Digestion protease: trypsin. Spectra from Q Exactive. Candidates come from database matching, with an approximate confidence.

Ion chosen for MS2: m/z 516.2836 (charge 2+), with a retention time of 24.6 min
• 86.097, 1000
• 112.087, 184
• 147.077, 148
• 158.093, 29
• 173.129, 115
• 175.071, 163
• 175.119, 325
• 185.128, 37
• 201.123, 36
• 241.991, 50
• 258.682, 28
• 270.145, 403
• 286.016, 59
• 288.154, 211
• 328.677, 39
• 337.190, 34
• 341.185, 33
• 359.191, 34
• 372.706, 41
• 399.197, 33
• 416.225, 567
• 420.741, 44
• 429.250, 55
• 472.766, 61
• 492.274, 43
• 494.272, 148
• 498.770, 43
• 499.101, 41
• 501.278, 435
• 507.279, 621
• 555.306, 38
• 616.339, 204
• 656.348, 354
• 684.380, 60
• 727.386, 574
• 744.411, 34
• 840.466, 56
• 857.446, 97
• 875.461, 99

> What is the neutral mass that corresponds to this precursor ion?
1030.553 Da, from (m/z − 1.00728) × 2.

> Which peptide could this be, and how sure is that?
SSIATRPSGR (0.99)

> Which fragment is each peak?
imm. L/I	86.097
imm. R-17	112.087
a2	147.077
y1-17	158.093
int(SI-28)	173.129
b2	175.071
y1	175.119
int(IA)	185.128
int(SI)	201.123
b3-18	270.145
b3	288.154
y6-17^2	328.677
y6^2	337.190
b4-18	341.185
b4	359.191
y7^2	372.706
y4-17	399.197
y4	416.225
y8-17^2	420.741
y8^2	429.250
y9^2	472.766
parent-18^2	507.279
b6	616.339
y6-17	656.348
y7-17	727.386
y7	744.411
y8-17	840.466
b9	857.446

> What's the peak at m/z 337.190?
At m/z 337.190: y6^2, corresponding to the last 6 residues (TRPSGR), charge 2+.

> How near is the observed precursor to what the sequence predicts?
The mass error is +0.7 ppm, as the calculated m/z is 516.2833.

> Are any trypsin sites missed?
No site was missed.

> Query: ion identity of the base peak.
m/z 86.097 represents imm. L/I, namely the immonium ion of leucine or isoleucine.